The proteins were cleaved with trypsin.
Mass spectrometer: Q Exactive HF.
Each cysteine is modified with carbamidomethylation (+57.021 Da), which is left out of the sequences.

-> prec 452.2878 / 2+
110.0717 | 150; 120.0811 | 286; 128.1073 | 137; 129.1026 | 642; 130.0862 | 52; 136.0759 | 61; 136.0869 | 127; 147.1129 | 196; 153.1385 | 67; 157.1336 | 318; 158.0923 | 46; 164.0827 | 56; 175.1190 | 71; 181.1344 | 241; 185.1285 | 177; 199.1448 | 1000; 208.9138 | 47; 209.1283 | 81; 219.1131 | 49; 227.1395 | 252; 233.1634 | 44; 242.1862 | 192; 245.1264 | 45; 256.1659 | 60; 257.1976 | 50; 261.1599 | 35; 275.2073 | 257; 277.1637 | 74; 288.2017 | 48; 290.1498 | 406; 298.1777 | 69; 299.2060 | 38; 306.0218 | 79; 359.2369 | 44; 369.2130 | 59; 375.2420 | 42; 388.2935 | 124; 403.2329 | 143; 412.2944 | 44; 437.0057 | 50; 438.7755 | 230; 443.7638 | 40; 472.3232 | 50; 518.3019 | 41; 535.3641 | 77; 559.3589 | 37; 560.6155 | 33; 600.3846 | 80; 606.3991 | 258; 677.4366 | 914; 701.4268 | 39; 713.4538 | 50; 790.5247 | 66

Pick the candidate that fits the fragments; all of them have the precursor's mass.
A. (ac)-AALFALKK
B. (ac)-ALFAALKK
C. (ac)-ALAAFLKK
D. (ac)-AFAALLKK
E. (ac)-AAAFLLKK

C
Matched b and y ions per candidate: 6 for A, 6 for B, 10 for C, 4 for D and 4 for E.

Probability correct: 0.85
Peak labels: 199.1448 [a2], 677.4366 [y6], 129.1026 [y1-H2O], 290.1498 [int(AAF)], 157.1336 [int(LA-CO)], 120.0811 [immonium F], 606.3991 [y5], 275.2073 [y2], 227.1395 [b2], 147.1129 [y1], 242.1862 [int(LK)], 185.1285 [int(LA)], 403.2329 [int(LAAF)], 388.2935 [y3], 209.1283 [b2-H2O], 535.3641 [y4], 298.1777 [b3], 790.5247 [y7], 256.1659 [int(LAA)], 369.2130 [b4], 130.0862 [y1-NH3], 257.1976 [y2-H2O], 219.1131 [int(AF)], 233.1634 [int(FL-CO)], 261.1599 [int(FL)]